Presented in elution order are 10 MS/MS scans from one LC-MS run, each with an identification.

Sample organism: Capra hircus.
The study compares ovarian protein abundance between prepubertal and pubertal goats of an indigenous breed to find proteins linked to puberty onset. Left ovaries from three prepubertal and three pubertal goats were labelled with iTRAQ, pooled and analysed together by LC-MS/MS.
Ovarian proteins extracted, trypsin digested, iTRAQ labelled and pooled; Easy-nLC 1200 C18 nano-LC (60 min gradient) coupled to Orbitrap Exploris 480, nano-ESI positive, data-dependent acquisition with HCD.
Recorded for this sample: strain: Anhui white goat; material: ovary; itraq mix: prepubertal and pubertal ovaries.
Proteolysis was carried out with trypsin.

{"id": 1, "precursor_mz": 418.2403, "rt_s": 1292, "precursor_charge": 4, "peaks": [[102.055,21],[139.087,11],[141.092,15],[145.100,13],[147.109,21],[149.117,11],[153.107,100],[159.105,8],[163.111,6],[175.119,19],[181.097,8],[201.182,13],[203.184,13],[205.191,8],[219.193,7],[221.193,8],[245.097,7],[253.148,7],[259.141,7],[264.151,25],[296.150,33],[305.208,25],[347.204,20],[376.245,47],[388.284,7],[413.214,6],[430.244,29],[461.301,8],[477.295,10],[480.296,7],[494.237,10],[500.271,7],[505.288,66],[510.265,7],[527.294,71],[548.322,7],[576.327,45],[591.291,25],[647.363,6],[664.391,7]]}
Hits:
* [iTRAQ8plex]-AEAAK[iTRAQ8plex]PM[Oxidation]ATR, probability 99%
Explained intensity: 53%
Peak annotations:
102.055 imm(E)
175.119 y1+
259.141 y2-NH3+
264.151 y5-CH4SO++
296.150 y5++
347.204 y3+
376.245 b1+
477.295 a2+
494.237 y4+
505.288 b2+
527.294 y5-CH4SO+
576.327 b3+
591.291 y5+
647.363 b4+

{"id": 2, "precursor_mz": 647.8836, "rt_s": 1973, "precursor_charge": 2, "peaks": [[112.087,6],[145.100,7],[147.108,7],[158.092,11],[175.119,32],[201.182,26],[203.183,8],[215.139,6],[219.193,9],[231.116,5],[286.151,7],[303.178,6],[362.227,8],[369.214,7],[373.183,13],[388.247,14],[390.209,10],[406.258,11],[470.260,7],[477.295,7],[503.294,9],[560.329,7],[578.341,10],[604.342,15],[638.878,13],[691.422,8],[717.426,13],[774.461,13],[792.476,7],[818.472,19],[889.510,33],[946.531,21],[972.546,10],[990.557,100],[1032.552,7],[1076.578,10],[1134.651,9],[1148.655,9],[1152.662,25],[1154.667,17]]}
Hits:
* [iTRAQ8plex]-TATLTISGAR, probability 99%
Explained intensity: 46%
Peak annotations:
112.087 imm(R-NH3)
158.092 y1-NH3+
175.119 y1+
215.139 internal-TL
286.151 y3-NH3+
303.178 y3+
373.183 y4-NH3+
390.209 y4+
406.258 b1+
477.295 b2+
503.294 y5+
560.329 b3-H2O+
578.341 b3+
604.342 y6+
638.878 p-H2O++
691.422 b4+
717.426 y7+
774.461 b5-H2O+
792.476 b5+
818.472 y8+
889.510 y9+

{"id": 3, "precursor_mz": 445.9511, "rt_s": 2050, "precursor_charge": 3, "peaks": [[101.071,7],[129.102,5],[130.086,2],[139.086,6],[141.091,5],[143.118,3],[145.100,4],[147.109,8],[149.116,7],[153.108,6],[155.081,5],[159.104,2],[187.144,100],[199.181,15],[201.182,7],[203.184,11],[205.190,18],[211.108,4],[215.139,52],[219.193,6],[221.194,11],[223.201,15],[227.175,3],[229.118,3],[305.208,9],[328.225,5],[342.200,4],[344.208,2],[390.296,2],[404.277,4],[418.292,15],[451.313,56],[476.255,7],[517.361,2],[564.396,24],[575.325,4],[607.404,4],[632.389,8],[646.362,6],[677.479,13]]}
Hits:
* [iTRAQ8plex]-LVDPGVK[iTRAQ8plex], probability 95%
Explained intensity: 20%
Peak annotations:
305.208 cleaved tag
390.296 a1+
418.292 b1+
451.313 y1+
517.361 b2+
607.404 y3+
632.389 b3+

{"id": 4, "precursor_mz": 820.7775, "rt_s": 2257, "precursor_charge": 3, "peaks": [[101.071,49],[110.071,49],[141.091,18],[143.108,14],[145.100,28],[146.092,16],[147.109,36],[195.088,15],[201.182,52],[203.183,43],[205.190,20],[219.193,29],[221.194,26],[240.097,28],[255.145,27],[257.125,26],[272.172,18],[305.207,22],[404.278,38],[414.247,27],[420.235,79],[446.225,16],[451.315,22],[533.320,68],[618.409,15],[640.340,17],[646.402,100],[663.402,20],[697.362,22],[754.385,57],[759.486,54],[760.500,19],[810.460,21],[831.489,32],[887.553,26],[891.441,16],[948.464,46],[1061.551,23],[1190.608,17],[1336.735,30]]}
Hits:
* [iTRAQ8plex]-DLLLQQQQQLGHGGPEAAPR, probability 99%
Explained intensity: 59%
From protein: Interferon regulatory factor 2 binding protein 2 (IRF2BP2, A0A452E944)
Peak annotations:
101.071 imm(Q)
110.071 imm(H)
195.088 internal-GH
255.145 y2-NH3+
257.125 internal-QQ
272.172 y2+
414.247 y4+
420.235 b1+
446.225 y9++
533.320 b2+
618.409 a3+
640.340 y6+
646.402 b3+
697.362 y7+
754.385 y8+
759.486 b4+
887.553 b5+
891.441 y9+
948.464 y10+
1061.551 y11+

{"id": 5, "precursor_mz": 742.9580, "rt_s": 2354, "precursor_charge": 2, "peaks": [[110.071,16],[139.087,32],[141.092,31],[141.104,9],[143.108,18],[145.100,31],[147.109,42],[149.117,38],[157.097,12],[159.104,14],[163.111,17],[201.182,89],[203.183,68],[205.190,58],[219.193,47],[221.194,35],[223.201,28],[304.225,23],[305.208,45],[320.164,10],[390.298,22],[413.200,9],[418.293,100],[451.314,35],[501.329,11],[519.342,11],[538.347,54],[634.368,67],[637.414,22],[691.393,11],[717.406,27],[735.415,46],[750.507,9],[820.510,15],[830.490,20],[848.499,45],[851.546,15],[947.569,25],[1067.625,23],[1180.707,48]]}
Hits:
* [iTRAQ8plex]-LTDTLVSK[iTRAQ8plex], probability 99%
Explained intensity: 45%
Peak annotations:
305.208 cleaved tag
390.298 a1+
418.293 b1+
451.314 y1+
501.329 b2-H2O+
519.342 b2+
538.347 y2+
634.368 b3+
637.414 y3+
717.406 b4-H2O+
735.415 b4+
750.507 y4+
830.490 b5-H2O+
848.499 b5+
851.546 y5+
947.569 b6+
1067.625 y7+

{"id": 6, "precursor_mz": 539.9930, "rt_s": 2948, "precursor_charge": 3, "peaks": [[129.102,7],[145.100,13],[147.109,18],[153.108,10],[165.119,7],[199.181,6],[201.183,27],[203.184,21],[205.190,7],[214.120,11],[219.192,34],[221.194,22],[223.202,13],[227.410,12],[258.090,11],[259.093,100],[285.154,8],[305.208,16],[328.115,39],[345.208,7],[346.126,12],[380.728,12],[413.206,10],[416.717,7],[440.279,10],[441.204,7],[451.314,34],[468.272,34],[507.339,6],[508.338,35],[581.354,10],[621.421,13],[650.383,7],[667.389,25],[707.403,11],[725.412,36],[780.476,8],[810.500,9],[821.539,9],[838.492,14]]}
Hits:
* [iTRAQ8plex]-YLSGLLSEK[iTRAQ8plex], probability 99%
Explained intensity: 28%
Peak annotations:
440.279 a1+
451.314 y1+
468.272 b1+
581.354 b2+
650.383 b3-H2O+
667.389 y3+
707.403 b4-H2O+
725.412 b4+
780.476 y4+
810.500 a5+
838.492 b5+

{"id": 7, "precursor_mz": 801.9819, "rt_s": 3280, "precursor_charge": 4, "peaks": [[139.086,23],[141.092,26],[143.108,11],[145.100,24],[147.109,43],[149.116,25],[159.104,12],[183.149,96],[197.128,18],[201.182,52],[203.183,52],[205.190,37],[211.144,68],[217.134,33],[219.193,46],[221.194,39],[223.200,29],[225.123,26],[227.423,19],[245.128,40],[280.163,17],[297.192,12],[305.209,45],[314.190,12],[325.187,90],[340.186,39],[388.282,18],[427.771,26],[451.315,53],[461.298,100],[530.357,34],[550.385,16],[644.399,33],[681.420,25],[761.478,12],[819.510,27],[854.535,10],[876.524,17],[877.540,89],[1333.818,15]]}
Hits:
* [Acetyl]-SLPLNPK[iTRAQ8plex]PFLNGLTGK[iTRAQ8plex]PVMVK[iTRAQ8plex], probability 90%
Explained intensity: 33%
Peak annotations:
225.123 b2-H2O+
305.209 cleaved tag
325.187 internal-PLN
340.186 b3+
451.315 y1+
550.385 y2+
644.399 internal-NPK[iTRAQ8plex]
681.420 y3+
819.510 y10++
854.535 internal-PLNPK[iTRAQ8plex]
876.524 y11++
877.540 y5+

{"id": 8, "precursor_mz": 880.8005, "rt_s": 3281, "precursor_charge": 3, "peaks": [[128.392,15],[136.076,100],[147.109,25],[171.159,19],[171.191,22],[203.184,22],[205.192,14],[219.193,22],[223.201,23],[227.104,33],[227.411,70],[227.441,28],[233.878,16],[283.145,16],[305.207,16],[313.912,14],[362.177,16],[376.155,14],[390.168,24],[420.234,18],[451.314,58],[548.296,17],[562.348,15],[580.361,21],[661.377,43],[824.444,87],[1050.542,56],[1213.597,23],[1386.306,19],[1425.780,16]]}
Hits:
* [iTRAQ8plex]-DQIYPEYVIEYTELEK[iTRAQ8plex], probability 99%
Explained intensity: 55%
Peak annotations:
136.076 imm(Y)
227.104 internal-PE
420.234 b1+
451.314 y1+
548.296 b2+
562.348 y2-H2O+
580.361 y2+
661.377 b3+
824.444 b4+
1050.542 b6+
1213.597 b7+
1425.780 b9+

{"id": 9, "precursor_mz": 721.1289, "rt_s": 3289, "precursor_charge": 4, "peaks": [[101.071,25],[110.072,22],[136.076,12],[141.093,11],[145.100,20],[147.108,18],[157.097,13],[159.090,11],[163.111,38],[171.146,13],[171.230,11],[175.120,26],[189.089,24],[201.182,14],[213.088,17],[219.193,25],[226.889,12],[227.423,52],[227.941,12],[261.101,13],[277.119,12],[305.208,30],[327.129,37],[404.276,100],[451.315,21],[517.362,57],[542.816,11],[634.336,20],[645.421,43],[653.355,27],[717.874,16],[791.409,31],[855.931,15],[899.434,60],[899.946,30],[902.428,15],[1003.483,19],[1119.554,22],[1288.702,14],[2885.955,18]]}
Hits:
* [iTRAQ8plex]-VLQPDNLSEFESVVTERPQFSR, probability 90%
Explained intensity: 51%
Peak annotations:
101.071 imm(Q)
175.120 y1+
213.088 internal-PD
277.119 internal-EF
327.129 internal-PDN
404.276 b1+
517.362 b2+
634.336 y5+
645.421 b3+
653.355 y11++
717.874 y12++
791.409 y13++
855.931 y14++
899.434 y15++
1003.483 y8-NH3+

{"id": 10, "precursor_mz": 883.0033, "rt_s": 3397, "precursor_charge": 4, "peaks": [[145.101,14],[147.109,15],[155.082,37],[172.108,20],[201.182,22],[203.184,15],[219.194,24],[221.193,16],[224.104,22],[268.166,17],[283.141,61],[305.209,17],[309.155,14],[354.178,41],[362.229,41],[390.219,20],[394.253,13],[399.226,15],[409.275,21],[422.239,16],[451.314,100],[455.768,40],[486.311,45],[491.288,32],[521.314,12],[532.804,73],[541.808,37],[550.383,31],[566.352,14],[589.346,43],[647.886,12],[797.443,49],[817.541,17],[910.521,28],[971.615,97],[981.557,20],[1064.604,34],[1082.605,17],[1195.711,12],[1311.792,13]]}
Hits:
* [iTRAQ8plex]-GPPPSGIATLVSGIAGGGAPGQAPGSVPGPGLVK[iTRAQ8plex], probability 90%
Explained intensity: 62%
From protein: Dynactin subunit 1 (DCTN1, A0A8C2RC92)
Peak annotations:
155.082 internal-PG
268.166 internal-PGL
283.141 internal-PGQ
305.209 cleaved tag
309.155 internal-PGPG
354.178 internal-APGQ
362.229 b1+
409.275 y5++
422.239 internal-PGPGL
451.314 y1+
486.311 y7++
550.383 y2+
647.886 y11-NH3++
797.443 b6+
817.541 y5+
910.521 b7+
971.615 y7+
981.557 b8+
1064.604 b9-H2O+
1082.605 b9+
1195.711 b10+
1311.792 y11+